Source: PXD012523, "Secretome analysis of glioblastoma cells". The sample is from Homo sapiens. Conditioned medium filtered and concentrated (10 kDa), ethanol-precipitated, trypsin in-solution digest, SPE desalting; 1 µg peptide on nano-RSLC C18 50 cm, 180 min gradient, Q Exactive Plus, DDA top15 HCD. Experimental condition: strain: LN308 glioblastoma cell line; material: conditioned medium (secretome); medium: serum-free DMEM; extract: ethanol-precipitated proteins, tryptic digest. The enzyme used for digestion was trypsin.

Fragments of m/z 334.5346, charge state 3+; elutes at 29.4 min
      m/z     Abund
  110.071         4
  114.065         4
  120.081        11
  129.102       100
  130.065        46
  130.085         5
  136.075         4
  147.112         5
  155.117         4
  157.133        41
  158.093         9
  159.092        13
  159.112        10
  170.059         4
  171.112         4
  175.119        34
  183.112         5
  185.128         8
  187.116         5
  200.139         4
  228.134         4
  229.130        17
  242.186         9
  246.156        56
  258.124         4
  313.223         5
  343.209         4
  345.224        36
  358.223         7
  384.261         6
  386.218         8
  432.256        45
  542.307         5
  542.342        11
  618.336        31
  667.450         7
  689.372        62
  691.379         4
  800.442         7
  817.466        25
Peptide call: ALKAWSVAR (prob. 0.99)
Modifications: none
Chemical formula: C46H76N14O11
Mass error: +0.2 ppm
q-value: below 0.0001
Protein: Albumin (ALB, P02769)
Species: Bos taurus
Observed mass: 1000.582 Da
Residues the ladder does not order: A1-L2
Marked peaks: [(689.372, "y6"), (246.156, "y2"), (432.256, "y4"), (157.133, "a2"), (345.224, "y3"), (175.119, "y1"), (618.336, "y5"), (817.466, "y7"), (229.130, "y2-NH3"), (159.092, "Imm-W"), (158.093, "y1-NH3"), (242.186, "internal-LK"), (386.218, "internal-KAW"), (185.128, "b2"), (800.442, "y7-NH3"), (384.261, "b4"), (313.223, "b3"), (171.112, "internal-VA"), (200.139, "internal-KA"), (258.124, "internal-AW")]